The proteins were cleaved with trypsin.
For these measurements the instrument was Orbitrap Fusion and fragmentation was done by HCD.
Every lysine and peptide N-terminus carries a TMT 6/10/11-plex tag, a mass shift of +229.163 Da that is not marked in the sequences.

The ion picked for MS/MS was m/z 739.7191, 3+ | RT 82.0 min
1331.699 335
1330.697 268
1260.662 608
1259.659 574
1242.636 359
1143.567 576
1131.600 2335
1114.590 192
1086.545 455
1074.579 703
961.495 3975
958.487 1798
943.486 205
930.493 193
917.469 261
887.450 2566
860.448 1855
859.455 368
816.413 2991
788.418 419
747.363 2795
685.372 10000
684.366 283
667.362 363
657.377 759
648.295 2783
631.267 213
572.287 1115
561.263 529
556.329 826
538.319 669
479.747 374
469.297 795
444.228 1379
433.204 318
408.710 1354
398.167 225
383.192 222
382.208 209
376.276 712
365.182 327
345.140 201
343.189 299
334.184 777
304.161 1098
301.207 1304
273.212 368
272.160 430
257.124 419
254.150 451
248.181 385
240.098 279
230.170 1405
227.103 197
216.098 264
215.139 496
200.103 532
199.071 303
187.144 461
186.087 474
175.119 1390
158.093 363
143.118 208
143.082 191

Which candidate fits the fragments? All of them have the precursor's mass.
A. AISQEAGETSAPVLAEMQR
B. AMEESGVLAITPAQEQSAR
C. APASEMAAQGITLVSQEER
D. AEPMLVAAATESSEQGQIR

The peptide is APASEMAAQGITLVSQEER (C). How many b and y ions match? 3 for A, 3 for B, 21 for C and 2 for D.

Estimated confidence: near certain
Matched peaks: 143.08 (internal AA); 158.09 (y(1)-NH3); 175.12 (y(1)); 186.09 (internal QG); 187.14 (internal IT-CO); 200.10 (internal AQ); 215.14 (internal IT); 216.10 (internal SQ); 230.17 (intact tag); 254.15 (internal GIT-H2O); 257.12 (internal AQG); 272.16 (internal GIT); 273.21 (a(1)); 301.21 (b(1)); 304.16 (y(2)); 345.14 (internal SQE); 365.18 (y(6)-H2O++); 433.20 (y(3)); 469.30 (b(3)); 538.32 (b(4)-H2O); 556.33 (b(4)); 561.26 (y(4)); 631.27 (y(5)-NH3); 648.30 (y(5)); 657.38 (a(5)); 667.36 (b(5)-H2O); 685.37 (b(5)); 747.36 (y(6)); 788.42 (a(6)); 816.41 (b(6)); 859.46 (a(7)); 860.45 (y(7)); 887.45 (b(7)); 930.49 (a(8)); 943.49 (y(8)-H2O); 958.49 (b(8)); 961.50 (y(8)); 1074.58 (y(9)); 1086.55 (b(9)); 1131.60 (y(10)); 1143.57 (b(10)); 1242.64 (y(11)-NH3); 1259.66 (y(11)); 1260.66 (y(11) iso1); 1330.70 (y(12)); 1331.70 (y(12) iso1)